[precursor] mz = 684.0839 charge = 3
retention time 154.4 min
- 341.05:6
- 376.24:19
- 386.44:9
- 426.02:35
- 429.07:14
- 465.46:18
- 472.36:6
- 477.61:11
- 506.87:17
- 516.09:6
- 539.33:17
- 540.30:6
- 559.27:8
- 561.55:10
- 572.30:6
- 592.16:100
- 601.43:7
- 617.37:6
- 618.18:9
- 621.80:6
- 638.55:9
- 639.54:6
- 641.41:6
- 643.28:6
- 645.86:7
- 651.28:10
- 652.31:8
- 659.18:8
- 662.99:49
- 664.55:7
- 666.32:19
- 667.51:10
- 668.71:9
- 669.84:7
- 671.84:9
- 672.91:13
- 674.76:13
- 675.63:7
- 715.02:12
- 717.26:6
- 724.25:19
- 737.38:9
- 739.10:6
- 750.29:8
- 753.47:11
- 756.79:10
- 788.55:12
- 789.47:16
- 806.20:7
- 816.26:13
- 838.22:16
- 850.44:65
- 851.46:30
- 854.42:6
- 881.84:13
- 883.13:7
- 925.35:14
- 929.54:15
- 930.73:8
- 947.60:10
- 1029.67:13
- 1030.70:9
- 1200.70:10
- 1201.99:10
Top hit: [TMT6plex]-NILFVITK[Acetyl]PDVYK[TMT6plex]
Posterior probability: 0.99
PTMs: a TMT 6/10/11-plex tag on the N-terminus, acetylation on K8 and a TMT 6/10/11-plex tag on K13 | Monoisotopic mass: 2049.2280 Da | Error: +0.9 ppm | Matched intensity: 34% | Bond coverage: 6 of 12 | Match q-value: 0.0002 | Measured neutral mass: 2049.230 Da | Order not shown by the fragments: N1-V5, T7-K8, D10-V11
Interpreted peaks: 376.24 y1, 426.02 y5^2+, 465.46 b6^2+, 506.87 b7-18^2+, 539.33 y2, 540.30 y2 isotope, 561.55 y7^2+, 618.18 y8^2+, 753.47 y4, 788.55 y11-18^2+ or a5, 838.22 b12^2+, 850.44 y5, 851.46 y5 isotope, 929.54 b6, 930.73 b6 isotope, 1200.70 b8

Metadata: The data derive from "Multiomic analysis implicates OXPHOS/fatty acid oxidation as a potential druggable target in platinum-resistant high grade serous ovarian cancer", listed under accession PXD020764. In terms of species, the sample is from Homo sapiens. Sample conditions: material: cells; health: high grade serous ovarian cancer; extract: acetyl-lysine peptide enrichment (acetylome); multiplexed conditions: cell line pairs (platinum-sensitive and resistant), carboplatin 8 h, 24 h or vehicle, plus bridge channel. Digest: trypsin. The measurements used Orbitrap Fusion as the mass spectrometer and CID for fragmentation. Fragments were measured at unit resolution, so match them within 0.5 m/z.